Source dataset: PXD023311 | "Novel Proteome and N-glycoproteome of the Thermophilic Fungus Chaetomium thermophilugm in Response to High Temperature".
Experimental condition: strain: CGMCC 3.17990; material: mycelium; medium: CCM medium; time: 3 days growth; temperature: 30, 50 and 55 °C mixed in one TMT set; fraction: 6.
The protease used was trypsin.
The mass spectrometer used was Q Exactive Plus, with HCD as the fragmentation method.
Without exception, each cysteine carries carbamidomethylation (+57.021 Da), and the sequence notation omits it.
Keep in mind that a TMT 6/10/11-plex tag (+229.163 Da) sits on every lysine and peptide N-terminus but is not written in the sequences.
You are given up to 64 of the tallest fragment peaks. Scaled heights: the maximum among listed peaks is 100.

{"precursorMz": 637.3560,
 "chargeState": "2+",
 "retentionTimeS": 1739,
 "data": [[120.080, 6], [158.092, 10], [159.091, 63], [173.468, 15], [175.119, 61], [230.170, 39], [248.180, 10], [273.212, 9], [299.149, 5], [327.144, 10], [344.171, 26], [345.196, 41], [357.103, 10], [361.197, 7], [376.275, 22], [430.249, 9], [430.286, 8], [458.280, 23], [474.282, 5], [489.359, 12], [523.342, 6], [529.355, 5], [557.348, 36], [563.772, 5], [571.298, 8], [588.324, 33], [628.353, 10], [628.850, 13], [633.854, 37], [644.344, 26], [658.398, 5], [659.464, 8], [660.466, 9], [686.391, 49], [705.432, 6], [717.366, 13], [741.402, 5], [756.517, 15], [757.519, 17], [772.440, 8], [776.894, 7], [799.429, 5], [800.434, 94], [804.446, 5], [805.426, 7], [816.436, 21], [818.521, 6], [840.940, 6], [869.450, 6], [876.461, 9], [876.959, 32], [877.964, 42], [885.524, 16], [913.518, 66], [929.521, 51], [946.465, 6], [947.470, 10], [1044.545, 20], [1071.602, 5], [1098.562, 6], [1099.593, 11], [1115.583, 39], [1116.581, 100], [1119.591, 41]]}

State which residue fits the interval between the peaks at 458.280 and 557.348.
The gap equals 99.068 and corresponds to valine (V), which has a residue mass of 99.068.

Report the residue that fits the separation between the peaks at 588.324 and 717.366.
A residue mass of 129.043, that of glutamate (E), matches the observed gap of 129.042.

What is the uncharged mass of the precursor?
The value is 1272.697 Da, the product of (m/z − 1.00728) and 2.

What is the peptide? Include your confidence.
DLVENLWR [almost certain]

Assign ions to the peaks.
- 158.092: y1-NH3
- 159.091: immonium W
- 175.119: y1
- 230.170: tag ion
- 344.171: y2-NH3
- 345.196: b1
- 361.197: y2
- 430.286: a2
- 458.280: b2
- 474.282: y3
- 529.355: a3
- 557.348: b3
- 571.298: y4-NH3
- 588.324: y4
- 628.353: prec-H2O^2
- 628.850: prec-NH3^2
- 658.398: a4
- 686.391: b4
- 717.366: y5
- 772.440: a5
- 800.434: b5
- 816.436: y6
- 885.524: a6
- 913.518: b6
- 929.521: y7
- 1071.602: a7
- 1099.593: b7

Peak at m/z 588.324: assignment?
For m/z 588.324, the assignment is y4: the last 4 residues (NLWR), charge 1+.

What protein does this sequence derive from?
Uncharacterized protein (CTHT_0049630, G0SBB5, Chaetomium thermophilum), residues 359 to 366.